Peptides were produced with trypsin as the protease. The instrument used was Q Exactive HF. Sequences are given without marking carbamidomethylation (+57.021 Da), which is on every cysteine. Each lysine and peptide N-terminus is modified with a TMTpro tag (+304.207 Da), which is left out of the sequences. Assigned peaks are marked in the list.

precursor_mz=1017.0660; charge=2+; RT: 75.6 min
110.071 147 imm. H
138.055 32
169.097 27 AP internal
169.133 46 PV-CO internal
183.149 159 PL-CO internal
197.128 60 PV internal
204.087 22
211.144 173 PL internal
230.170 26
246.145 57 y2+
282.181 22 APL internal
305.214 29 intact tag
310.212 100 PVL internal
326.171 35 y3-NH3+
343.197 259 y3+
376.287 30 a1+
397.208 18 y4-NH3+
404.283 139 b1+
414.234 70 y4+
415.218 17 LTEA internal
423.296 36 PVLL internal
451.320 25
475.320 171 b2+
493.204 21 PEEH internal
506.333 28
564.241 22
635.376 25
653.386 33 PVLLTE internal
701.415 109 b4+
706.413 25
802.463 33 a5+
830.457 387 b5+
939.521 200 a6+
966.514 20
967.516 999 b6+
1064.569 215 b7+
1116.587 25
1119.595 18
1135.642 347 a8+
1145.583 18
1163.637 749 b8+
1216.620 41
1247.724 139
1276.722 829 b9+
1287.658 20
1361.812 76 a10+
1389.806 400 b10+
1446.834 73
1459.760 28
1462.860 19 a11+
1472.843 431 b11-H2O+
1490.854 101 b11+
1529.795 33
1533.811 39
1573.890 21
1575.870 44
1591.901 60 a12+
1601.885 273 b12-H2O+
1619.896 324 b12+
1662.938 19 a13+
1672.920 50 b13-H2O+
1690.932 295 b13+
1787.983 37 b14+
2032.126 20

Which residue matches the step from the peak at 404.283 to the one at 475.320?
Spacing 71.037 -> alanine (A), residue mass 71.037.

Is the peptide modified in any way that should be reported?
None.

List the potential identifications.
VAPEEHPVLLTEAPLN
Conf.: 99%
Could also be: none close

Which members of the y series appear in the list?
y2, y3 and y4.

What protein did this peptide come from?
Actin, cytoplasmic 2 (Actg1, P63259), residues 96 to 111 (shared; other genes: 6).

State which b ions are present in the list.
b1, b2, b4, b5, b6, b7, b8, b9, b10, b11, b12, b13 and b14.